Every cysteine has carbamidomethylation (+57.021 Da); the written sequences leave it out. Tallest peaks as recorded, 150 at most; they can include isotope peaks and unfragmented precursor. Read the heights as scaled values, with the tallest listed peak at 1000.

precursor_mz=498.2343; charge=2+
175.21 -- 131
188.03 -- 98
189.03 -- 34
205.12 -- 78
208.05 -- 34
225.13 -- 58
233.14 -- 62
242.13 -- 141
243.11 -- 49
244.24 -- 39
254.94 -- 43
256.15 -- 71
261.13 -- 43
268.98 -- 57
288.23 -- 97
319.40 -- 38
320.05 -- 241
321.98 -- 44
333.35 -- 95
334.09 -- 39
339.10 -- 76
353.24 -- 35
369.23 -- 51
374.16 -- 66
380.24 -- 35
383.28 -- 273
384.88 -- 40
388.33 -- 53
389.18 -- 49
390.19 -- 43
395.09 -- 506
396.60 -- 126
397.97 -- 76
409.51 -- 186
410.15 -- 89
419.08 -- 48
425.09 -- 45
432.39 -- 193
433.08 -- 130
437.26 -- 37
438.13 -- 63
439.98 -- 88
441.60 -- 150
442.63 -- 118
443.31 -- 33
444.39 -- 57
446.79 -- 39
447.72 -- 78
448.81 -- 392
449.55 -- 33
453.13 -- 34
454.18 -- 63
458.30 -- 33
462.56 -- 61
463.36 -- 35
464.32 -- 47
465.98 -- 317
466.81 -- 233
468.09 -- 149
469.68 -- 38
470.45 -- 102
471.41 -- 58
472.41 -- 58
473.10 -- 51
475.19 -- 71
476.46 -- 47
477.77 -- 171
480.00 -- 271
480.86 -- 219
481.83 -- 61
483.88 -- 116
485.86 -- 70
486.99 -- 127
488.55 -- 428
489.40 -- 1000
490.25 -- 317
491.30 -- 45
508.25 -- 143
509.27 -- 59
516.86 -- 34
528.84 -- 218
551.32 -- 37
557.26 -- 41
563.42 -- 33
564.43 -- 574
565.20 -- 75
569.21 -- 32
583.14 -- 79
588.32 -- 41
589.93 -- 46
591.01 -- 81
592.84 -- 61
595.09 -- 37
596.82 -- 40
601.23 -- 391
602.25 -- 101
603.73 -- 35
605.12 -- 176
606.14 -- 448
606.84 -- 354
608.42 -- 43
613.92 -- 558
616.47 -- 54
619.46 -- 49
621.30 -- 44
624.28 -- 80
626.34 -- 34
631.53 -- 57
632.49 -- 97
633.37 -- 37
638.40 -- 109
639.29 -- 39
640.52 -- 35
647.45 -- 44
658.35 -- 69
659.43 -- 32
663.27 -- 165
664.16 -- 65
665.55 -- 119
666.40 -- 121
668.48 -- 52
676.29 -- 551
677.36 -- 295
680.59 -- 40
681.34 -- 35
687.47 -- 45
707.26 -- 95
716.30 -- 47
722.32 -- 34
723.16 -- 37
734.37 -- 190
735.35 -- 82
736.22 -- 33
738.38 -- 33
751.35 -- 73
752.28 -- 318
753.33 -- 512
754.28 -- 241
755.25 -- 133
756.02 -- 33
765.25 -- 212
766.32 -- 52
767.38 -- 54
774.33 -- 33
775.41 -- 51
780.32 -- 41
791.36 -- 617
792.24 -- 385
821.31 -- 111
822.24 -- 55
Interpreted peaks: 175.21 -> y1 | 395.09 -> y3 | 508.25 -> y4 | 676.29 -> y6 | 791.36 -> y7 | 205.12 -> b2 | 320.05 -> b3 | 601.23 -> b6 | 821.31 -> b8 | 489.40 -> p-H2O^2+ | 509.27 -> y4 isotope | 602.25 -> b6 isotope | 677.36 -> y6 isotope | 792.24 -> y7 isotope | 822.24 -> b8 isotope
Top candidate: GM(+15.99)DPALGYR - good, 95%
Chemical formula: C42H66N12O14S | Calculated monoisotopic mass: 994.4542 Da | Share of listed intensity explained: 25% | Cleavages seen: 5 of 8 | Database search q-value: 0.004 | Precursor neutral mass: 994.454 Da | Residues the ladder does not order: G1-M2, P4-A5, G7-Y8

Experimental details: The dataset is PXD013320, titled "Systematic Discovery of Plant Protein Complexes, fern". Biological source: Ceratopteris richardii. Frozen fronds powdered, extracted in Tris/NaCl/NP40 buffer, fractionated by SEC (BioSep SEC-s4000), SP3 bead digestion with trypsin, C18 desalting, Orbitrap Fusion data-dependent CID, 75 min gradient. Experimental condition: run type: fraction series; material: frond extract; extract: native extract, size exclusion chromatography. Protease for the digest: trypsin. Measurements were performed with Orbitrap Fusion as the instrument. Fragment tolerance: 0.5 m/z.